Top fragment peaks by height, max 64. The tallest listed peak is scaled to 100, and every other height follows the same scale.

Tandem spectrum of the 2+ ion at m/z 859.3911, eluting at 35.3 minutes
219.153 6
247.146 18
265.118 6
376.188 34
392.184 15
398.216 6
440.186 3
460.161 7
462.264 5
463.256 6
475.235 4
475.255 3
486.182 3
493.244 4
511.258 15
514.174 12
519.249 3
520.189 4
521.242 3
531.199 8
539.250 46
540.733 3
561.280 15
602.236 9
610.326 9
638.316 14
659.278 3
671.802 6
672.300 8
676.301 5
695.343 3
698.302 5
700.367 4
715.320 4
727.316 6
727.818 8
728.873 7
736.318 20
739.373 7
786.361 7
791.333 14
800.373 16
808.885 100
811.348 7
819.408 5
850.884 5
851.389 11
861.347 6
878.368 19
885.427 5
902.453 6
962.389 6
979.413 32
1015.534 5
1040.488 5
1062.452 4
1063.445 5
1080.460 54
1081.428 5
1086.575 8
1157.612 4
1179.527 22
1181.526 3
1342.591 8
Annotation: 398.216 is y3 +KNH, 561.280 is y4 +Y, 676.301 is y5 +D, 791.333 is y6 +D, 878.368 is y7 +S, 979.413 is y8 +T, 1080.460 is y9 +T, 540.733 is y9++, 1179.527 is y10 +V, 1342.591 is y11 +Y, 671.802 is y11++, 736.318 is y12++ +E, 247.146 is b2 +FV, 376.188 is b3 +E, 539.250 is b4 +Y, 638.316 is b5 +V, 739.373 is b6 +T, 659.278 is y5-NH3, 861.347 is y7-NH3, 962.389 is y8-NH3, 1062.452 is y9-H2O, 1063.445 is y9-NH3, 727.316 is y12-H2O++, 727.818 is y12-NH3++, 521.242 is b4-H2O, 219.153 is a2, 511.258 is a4, 610.326 is a5, 850.884 is prec-NH3++, 392.184 is int(VEY), 672.300 is y11++ isotope, 851.389 is prec-NH3++ isotope
Candidate: FVEYVTTSDDYKNH
Posterior probability: 0.99
Could also be: none
Monoisotopic mass: 1716.7631 Da | Error: +2.6 ppm | Explained intensity: 61% | Bonds covered: 10 of 13 | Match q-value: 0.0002 | Observed mass: 1716.768 Da | Stretches of unproven order: F1-V2, K12-H14

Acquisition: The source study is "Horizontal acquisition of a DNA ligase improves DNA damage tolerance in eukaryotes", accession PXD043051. Organism of origin: Adineta vaga. Sample details: material: whole animal soluble protein extract. Digestion enzyme: trypsin. MS instrument: timsTOF Pro.